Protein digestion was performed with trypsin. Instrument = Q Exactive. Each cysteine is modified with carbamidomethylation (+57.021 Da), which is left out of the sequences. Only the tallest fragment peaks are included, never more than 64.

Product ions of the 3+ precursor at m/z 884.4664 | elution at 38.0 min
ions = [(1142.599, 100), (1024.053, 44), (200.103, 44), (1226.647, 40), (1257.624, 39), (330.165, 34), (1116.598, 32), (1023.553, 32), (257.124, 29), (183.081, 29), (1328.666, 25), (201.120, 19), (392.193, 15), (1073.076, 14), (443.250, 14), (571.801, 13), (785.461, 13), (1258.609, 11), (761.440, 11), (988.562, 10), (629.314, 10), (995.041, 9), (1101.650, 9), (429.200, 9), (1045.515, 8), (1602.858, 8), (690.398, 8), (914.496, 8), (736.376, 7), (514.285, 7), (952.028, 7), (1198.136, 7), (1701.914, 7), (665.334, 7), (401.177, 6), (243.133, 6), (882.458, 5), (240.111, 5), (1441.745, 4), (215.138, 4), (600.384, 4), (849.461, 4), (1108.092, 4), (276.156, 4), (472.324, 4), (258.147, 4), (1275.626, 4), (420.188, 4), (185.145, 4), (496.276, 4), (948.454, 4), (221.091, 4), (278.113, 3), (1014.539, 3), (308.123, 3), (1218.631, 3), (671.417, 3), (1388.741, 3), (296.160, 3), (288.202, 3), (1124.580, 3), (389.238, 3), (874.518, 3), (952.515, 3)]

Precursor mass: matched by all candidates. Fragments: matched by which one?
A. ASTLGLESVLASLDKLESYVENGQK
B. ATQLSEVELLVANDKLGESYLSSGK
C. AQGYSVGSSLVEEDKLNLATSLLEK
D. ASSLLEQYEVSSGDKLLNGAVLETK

AQGYSVGSSLVEEDKLNLATSLLEK, labeled C. Counting the matched b and y ions gives 0 for A, 0 for B, 18 for C and 0 for D.

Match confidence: high, 99%
Interpreted peaks: 200.103 (b2), 257.124 (b3), 258.147 (y2-18), 276.156 (y2), 308.123 (internal-GYS), 389.238 (y3), 392.193 (a4), 420.188 (b4), 443.250 (internal-SLLE), 690.398 (y6), 761.440 (y7), 874.518 (y8), 988.562 (y9), 995.041 (y18(2+)), 1014.539 (y19-18(2+)), 1023.553 (y19(2+)), 1024.053 (y19(2+)+i), 1073.076 (y20(2+)), 1101.650 (y10), 1108.092 (y21-17(2+)), 1116.598 (y21(2+)), 1198.136 (y22(2+)), 1226.647 (y23(2+)), 1602.858 (y14), 1701.914 (y15)